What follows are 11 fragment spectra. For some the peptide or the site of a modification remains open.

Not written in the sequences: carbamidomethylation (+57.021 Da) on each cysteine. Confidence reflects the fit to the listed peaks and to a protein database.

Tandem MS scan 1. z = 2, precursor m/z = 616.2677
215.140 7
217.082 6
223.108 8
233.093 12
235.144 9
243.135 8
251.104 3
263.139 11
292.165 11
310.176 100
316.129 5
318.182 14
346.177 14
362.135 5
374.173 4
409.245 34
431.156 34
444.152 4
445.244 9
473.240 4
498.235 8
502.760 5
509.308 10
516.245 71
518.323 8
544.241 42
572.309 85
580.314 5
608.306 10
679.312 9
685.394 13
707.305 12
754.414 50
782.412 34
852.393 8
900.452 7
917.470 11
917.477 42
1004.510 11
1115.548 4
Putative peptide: ESYS(ph)IYVYK
P(correct): 0.99
Could also be: -
Assigned peaks:
215.140 7 ?
217.082 6 b2
223.108 8 SY-CO internal
233.093 12 SY-H2O internal
235.144 9 YV-CO internal
243.135 8 ?
251.104 3 SY internal
263.139 11 YV internal
292.165 11 y2-H2O
310.176 100 y2
316.129 5 ?
318.182 14 ?
346.177 14 ?
362.135 5 b3-H2O
374.173 4 ?
409.245 34 y3
431.156 34 ?
444.152 4 YS(ph)I internal
445.244 9 ?
473.240 4 ?
498.235 8 ?
502.760 5 y8-H3PO4(2+)
509.308 10 ?
516.245 71 ?
518.323 8 ?
544.241 42 ?
572.309 85 y4
580.314 5 ?
608.306 10 ?
679.312 9 ?
685.394 13 y5
707.305 12 ?
754.414 50 y6-H3PO4
782.412 34 ?
852.393 8 y6
900.452 7 ?
917.470 11 ?
917.477 42 y7-H3PO4
1004.510 11 y8-H3PO4
1115.548 4 ?

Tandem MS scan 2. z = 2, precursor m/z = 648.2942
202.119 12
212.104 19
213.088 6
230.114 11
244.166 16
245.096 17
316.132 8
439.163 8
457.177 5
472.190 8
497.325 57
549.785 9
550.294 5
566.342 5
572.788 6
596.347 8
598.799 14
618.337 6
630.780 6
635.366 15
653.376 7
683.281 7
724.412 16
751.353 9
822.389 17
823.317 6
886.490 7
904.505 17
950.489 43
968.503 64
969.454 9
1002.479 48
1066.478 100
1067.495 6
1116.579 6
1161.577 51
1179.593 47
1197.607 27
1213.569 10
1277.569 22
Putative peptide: QTPM(ox)ASS(ph)PRPK
P(correct): 0.98
Could also be: -
Assigned peaks:
202.119 12 a2
212.104 19 b2-H2O
213.088 6 b2-NH3
230.114 11 b2
244.166 16 y2
245.096 17 PM(ox) internal
316.132 8 PM(ox)A internal
439.163 8 ?
457.177 5 b4-NH3
472.190 8 ?
497.325 57 y4
549.785 9 ?
550.294 5 ?
566.342 5 y5-H3PO4
572.788 6 ?
596.347 8 ?
598.799 14 ?
618.337 6 ?
630.780 6 ?
635.366 15 ?
653.376 7 y6-H3PO4
683.281 7 ?
724.412 16 y7-H3PO4
751.353 9 y6
822.389 17 y7
823.317 6 ?
886.490 7 ?
904.505 17 ?
950.489 43 ?
968.503 64 y9-H3PO4
969.454 9 ?
1002.479 48 y9-CH4SO
1066.478 100 y9
1067.495 6 ?
1116.579 6 ?
1161.577 51 ?
1179.593 47 ?
1197.607 27 ?
1213.569 10 ?
1277.569 22 ?

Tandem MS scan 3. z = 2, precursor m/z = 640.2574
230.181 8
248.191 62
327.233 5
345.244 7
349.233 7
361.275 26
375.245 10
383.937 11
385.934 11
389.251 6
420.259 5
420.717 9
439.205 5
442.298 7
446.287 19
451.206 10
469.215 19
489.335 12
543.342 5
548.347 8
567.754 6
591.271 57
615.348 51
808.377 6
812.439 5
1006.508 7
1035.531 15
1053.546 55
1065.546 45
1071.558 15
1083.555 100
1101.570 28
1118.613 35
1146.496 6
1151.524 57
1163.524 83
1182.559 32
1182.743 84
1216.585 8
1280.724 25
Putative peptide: SSRS(ph)S(ph)PELTR
P(correct): 0.25
Could also be: S(ph)SRSS(ph)PELTR 0.15; SS(ph)RSS(ph)PELTR 0.10
Same sequence; the site is what is uncertain.
Assigned peaks, taking the likeliest candidate:
230.181 8 ?
248.191 62 ?
327.233 5 ?
345.244 7 ?
349.233 7 ?
361.275 26 ?
375.245 10 ?
383.937 11 ?
385.934 11 ?
389.251 6 y3
420.259 5 ?
420.717 9 ?
439.205 5 ?
442.298 7 ?
446.287 19 ?
451.206 10 ?
469.215 19 ?
489.335 12 ?
543.342 5 ?
548.347 8 ?
567.754 6 ?
591.271 57 p-H3PO4(2+)
615.348 51 y5
808.377 6 ?
812.439 5 ?
1006.508 7 ?
1035.531 15 ?
1053.546 55 ?
1065.546 45 ?
1071.558 15 ?
1083.555 100 ?
1101.570 28 ?
1118.613 35 ?
1146.496 6 ?
1151.524 57 ?
1163.524 83 ?
1182.559 32 ?
1182.743 84 ?
1216.585 8 ?
1280.724 25 ?

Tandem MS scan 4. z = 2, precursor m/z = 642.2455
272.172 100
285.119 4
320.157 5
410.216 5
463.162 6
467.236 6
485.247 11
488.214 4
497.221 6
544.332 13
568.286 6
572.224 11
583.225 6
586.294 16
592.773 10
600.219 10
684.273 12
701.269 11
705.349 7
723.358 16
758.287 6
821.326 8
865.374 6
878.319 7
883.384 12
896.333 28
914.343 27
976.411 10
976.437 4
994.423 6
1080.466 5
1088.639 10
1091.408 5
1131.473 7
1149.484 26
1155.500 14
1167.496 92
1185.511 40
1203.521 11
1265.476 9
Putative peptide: SSQCHTGSS(ph)PR
P(correct): 0.98
Could also be: -
Assigned peaks:
272.172 100 y2
285.119 4 b3-H2O
320.157 5 ?
410.216 5 ?
463.162 6 b4
467.236 6 ?
485.247 11 y5-H3PO4
488.214 4 ?
497.221 6 ?
544.332 13 ?
568.286 6 ?
572.224 11 a5
583.225 6 y5
586.294 16 y6-H3PO4
592.773 10 ?
600.219 10 b5
684.273 12 y6
701.269 11 b6
705.349 7 ?
723.358 16 y7-H3PO4
758.287 6 b7
821.326 8 y7
865.374 6 ?
878.319 7 ?
883.384 12 y8-H3PO4
896.333 28 ?
914.343 27 b9-H3PO4
976.411 10 ?
976.437 4 ?
994.423 6 ?
1080.466 5 ?
1088.639 10 ?
1091.408 5 y9-H2O
1131.473 7 ?
1149.484 26 ?
1155.500 14 ?
1167.496 92 ?
1185.511 40 ?
1203.521 11 ?
1265.476 9 ?

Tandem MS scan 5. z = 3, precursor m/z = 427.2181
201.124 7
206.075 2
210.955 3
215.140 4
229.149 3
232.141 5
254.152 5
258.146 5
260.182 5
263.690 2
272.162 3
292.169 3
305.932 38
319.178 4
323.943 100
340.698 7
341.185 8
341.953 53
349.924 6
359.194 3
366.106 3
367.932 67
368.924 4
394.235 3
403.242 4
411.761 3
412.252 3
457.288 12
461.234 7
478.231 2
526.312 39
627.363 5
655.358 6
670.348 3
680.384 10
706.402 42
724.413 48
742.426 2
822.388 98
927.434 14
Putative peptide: SGLTVPTS(ph)PKGR
P(correct): 0.98
Could also be: -
Assigned peaks:
201.124 7 ?
206.075 2 ?
210.955 3 ?
215.140 4 ?
229.149 3 y4(2+)
232.141 5 y2
254.152 5 GLT-H2O internal
258.146 5 b3
260.182 5 ?
263.690 2 ?
272.162 3 GLT internal
292.169 3 ?
305.932 38 ?
319.178 4 ?
323.943 100 ?
340.698 7 ?
341.185 8 b4-H2O
341.953 53 ?
349.924 6 ?
359.194 3 b4
366.106 3 PTS(ph) internal
367.932 67 ?
368.924 4 ?
394.235 3 ?
403.242 4 ?
411.761 3 ?
412.252 3 ?
457.288 12 y4
461.234 7 y8(2+)
478.231 2 ?
526.312 39 y5-H3PO4
627.363 5 y6-H3PO4
655.358 6 ?
670.348 3 ?
680.384 10 ?
706.402 42 ?
724.413 48 y7-H3PO4
742.426 2 ?
822.388 98 y7
927.434 14 ?

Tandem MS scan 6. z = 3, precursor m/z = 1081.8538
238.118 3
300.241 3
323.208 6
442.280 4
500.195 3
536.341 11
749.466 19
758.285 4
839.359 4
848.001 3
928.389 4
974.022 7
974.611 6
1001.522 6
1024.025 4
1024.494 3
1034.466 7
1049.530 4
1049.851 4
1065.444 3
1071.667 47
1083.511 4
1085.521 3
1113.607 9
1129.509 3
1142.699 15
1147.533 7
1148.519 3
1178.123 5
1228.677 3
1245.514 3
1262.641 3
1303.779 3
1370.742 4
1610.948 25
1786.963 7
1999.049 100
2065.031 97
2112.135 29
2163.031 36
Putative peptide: TTGM(ox)S(ph)QSTELLPDATDEEVAPPKPPLPGIR
P(correct): 0.25
Could also be: TTGM(ox)SQS(ph)TELLPDATDEEVAPPKPPLPGIR 0.20; T(ph)TGM(ox)SQSTELLPDATDEEVAPPKPPLPGIR 0.15; TT(ph)GM(ox)SQSTELLPDATDEEVAPPKPPLPGIR 0.15
Same sequence; the site is what is uncertain.
Assigned peaks, taking the likeliest candidate:
238.118 3 ?
300.241 3 ?
323.208 6 PPK internal
442.280 4 y4
500.195 3 PDATD internal
536.341 11 y10(2+)
749.466 19 y7
758.285 4 ?
839.359 4 ?
848.001 3 ?
928.389 4 ?
974.022 7 ?
974.611 6 y9
1001.522 6 ?
1024.025 4 ?
1024.494 3 ?
1034.466 7 b10-H3PO4
1049.530 4 ?
1049.851 4 ?
1065.444 3 ?
1071.667 47 y10
1083.511 4 ?
1085.521 3 ?
1113.607 9 ?
1129.509 3 ?
1142.699 15 y11
1147.533 7 b11-H3PO4
1148.519 3 ?
1178.123 5 ?
1228.677 3 ?
1245.514 3 b11
1262.641 3 ?
1303.779 3 ?
1370.742 4 ?
1610.948 25 ?
1786.963 7 y17
1999.049 100 y19
2065.031 97 ?
2112.135 29 y20
2163.031 36 ?

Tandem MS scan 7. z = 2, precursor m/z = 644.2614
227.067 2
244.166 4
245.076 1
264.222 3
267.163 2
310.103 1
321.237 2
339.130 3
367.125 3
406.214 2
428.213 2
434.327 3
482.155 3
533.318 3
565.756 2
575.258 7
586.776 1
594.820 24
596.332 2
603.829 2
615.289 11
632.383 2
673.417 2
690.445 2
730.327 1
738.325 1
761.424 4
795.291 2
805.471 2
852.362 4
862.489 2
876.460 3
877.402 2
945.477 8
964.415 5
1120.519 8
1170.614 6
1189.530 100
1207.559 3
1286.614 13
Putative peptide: S(ph)RSFDYNYR
P(correct): 0.90
Could also be: -
Assigned peaks:
227.067 2 ?
244.166 4 ?
245.076 1 ?
264.222 3 ?
267.163 2 ?
310.103 1 ?
321.237 2 ?
339.130 3 ?
367.125 3 ?
406.214 2 ?
428.213 2 ?
434.327 3 ?
482.155 3 ?
533.318 3 ?
565.756 2 ?
575.258 7 b5-H3PO4
586.776 1 ?
594.820 24 ?
596.332 2 ?
603.829 2 ?
615.289 11 y4
632.383 2 ?
673.417 2 ?
690.445 2 ?
730.327 1 y5
738.325 1 b6-H3PO4
761.424 4 ?
795.291 2 ?
805.471 2 ?
852.362 4 b7-H3PO4
862.489 2 ?
876.460 3 ?
877.402 2 ?
945.477 8 ?
964.415 5 y7
1120.519 8 y8
1170.614 6 ?
1189.530 100 ?
1207.559 3 ?
1286.614 13 ?

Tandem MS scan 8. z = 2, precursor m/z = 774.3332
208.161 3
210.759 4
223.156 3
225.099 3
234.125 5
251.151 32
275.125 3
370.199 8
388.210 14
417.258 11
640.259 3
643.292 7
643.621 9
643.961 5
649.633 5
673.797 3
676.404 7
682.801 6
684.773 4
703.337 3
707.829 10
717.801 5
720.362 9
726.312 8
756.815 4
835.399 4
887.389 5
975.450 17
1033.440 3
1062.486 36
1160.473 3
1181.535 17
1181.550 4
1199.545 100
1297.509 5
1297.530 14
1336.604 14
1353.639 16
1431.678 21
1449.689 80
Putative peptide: LHHSAS(ph)DTSDKNR
P(correct): 0.90
Could also be: LHHS(ph)ASDTSDKNR 0.10
Same sequence; the site is what is uncertain.
Assigned peaks, taking the likeliest candidate:
208.161 3 ?
210.759 4 ?
223.156 3 a2
225.099 3 HS internal
234.125 5 ?
251.151 32 b2
275.125 3 HH internal
370.199 8 b3-H2O
388.210 14 b3
417.258 11 y3
640.259 3 y11-H2O(2+)
643.292 7 ?
643.621 9 ?
643.961 5 ?
649.633 5 ?
673.797 3 ?
676.404 7 ?
682.801 6 ?
684.773 4 ?
703.337 3 y6-NH3
707.829 10 ?
717.801 5 y12(2+)
720.362 9 y6
726.312 8 ?
756.815 4 ?
835.399 4 y7
887.389 5 ?
975.450 17 y9-H3PO4
1033.440 3 b10-H3PO4
1062.486 36 y10-H3PO4
1160.473 3 y10
1181.535 17 ?
1181.550 4 ?
1199.545 100 y11-H3PO4
1297.509 5 y11
1297.530 14 ?
1336.604 14 y12-H3PO4
1353.639 16 ?
1431.678 21 ?
1449.689 80 ?

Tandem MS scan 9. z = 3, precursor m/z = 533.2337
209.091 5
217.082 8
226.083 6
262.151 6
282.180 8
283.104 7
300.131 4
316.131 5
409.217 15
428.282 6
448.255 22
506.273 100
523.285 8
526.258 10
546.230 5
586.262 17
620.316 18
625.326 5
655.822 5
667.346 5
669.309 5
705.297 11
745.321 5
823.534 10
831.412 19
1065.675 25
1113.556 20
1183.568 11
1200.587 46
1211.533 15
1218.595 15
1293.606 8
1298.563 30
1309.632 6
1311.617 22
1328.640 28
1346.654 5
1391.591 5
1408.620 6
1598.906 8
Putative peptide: GNQSGRS(ph)PNNPFSR
P(correct): 0.95
Could also be: -
Assigned peaks:
209.091 5 ?
217.082 8 ?
226.083 6 ?
262.151 6 y2
282.180 8 ?
283.104 7 b3-NH3
300.131 4 b3
316.131 5 ?
409.217 15 y3
428.282 6 ?
448.255 22 ?
506.273 100 y4
523.285 8 ?
526.258 10 ?
546.230 5 ?
586.262 17 ?
620.316 18 y5
625.326 5 ?
655.822 5 ?
667.346 5 ?
669.309 5 b7-H3PO4
705.297 11 y12-NH3(2+)
745.321 5 ?
823.534 10 ?
831.412 19 y7
1065.675 25 ?
1113.556 20 y10-H3PO4
1183.568 11 ?
1200.587 46 y11-H3PO4
1211.533 15 y10
1218.595 15 ?
1293.606 8 ?
1298.563 30 y11
1309.632 6 ?
1311.617 22 ?
1328.640 28 y12-H3PO4
1346.654 5 ?
1391.591 5 ?
1408.620 6 y12-H2O
1598.906 8 ?

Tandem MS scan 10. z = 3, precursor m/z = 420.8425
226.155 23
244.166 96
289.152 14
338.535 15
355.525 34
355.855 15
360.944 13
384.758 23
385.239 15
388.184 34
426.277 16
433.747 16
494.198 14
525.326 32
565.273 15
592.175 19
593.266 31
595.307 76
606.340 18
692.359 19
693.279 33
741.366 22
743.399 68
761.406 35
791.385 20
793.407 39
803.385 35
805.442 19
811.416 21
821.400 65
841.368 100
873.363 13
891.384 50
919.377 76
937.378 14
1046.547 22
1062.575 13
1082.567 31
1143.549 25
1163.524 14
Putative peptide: RGS(ph)RSS(ph)PEPK
P(correct): 0.30
Could also be: RGSRS(ph)S(ph)PEPK 0.25
Same sequence; the site is what is uncertain.
Assigned peaks, taking the likeliest candidate:
226.155 23 y2-H2O
244.166 96 y2
289.152 14 ?
338.535 15 ?
355.525 34 ?
355.855 15 ?
360.944 13 ?
384.758 23 ?
385.239 15 ?
388.184 34 p-H3PO4(3+)
426.277 16 ?
433.747 16 ?
494.198 14 ?
525.326 32 ?
565.273 15 ?
592.175 19 ?
593.266 31 ?
595.307 76 ?
606.340 18 ?
692.359 19 ?
693.279 33 b6-H3PO4
741.366 22 ?
743.399 68 ?
761.406 35 ?
791.385 20 ?
793.407 39 ?
803.385 35 ?
805.442 19 ?
811.416 21 ?
821.400 65 ?
841.368 100 ?
873.363 13 ?
891.384 50 ?
919.377 76 b8-H3PO4
937.378 14 ?
1046.547 22 ?
1062.575 13 ?
1082.567 31 ?
1143.549 25 ?
1163.524 14 ?

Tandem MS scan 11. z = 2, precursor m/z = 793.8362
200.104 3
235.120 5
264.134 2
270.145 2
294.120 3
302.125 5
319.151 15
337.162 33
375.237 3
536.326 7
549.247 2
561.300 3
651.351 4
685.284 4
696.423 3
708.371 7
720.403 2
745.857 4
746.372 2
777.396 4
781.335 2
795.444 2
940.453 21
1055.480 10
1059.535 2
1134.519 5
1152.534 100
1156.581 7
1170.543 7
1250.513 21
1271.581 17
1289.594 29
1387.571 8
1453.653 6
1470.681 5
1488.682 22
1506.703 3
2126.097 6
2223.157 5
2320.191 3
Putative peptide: AQHPDYS(ph)FGELSR
P(correct): 0.99
Could also be: -
Assigned peaks:
200.104 3 b2
235.120 5 HP internal
264.134 2 ?
270.145 2 ?
294.120 3 ?
302.125 5 ?
319.151 15 b3-H2O
337.162 33 b3
375.237 3 y3
536.326 7 ?
549.247 2 b5
561.300 3 y5
651.351 4 ?
685.284 4 y11-H2O(2+)
696.423 3 ?
708.371 7 y6
720.403 2 ?
745.857 4 ?
746.372 2 ?
777.396 4 y7-H3PO4
781.335 2 b7-H3PO4
795.444 2 ?
940.453 21 y8-H3PO4
1055.480 10 y9-H3PO4
1059.535 2 ?
1134.519 5 ?
1152.534 100 y10-H3PO4
1156.581 7 ?
1170.543 7 ?
1250.513 21 y10
1271.581 17 ?
1289.594 29 y11-H3PO4
1387.571 8 y11
1453.653 6 ?
1470.681 5 ?
1488.682 22 ?
1506.703 3 ?
2126.097 6 ?
2223.157 5 ?
2320.191 3 ?

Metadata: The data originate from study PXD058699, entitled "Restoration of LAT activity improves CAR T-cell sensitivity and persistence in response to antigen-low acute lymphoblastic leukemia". The specimen is from Homo sapiens. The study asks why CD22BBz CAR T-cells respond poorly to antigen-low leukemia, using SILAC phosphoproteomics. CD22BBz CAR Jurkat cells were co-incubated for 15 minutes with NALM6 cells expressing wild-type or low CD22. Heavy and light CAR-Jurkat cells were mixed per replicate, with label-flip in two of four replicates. SDS/TCEP lysis, SP3 digestion with Lys-C/trypsin, TiO2 then Fe-NTA phosphopeptide enrichment, high-pH C18 fractionation into 12 concatenated fractions; SILAC (light/medium/heavy) analysed on Q Exactive HF-X. Peptides were produced with trypsin as the protease. MS instrument: Q Exactive HF-X. Multiply charged fragments may be listed at their singly charged m/z, since the data were charge-deconvoluted.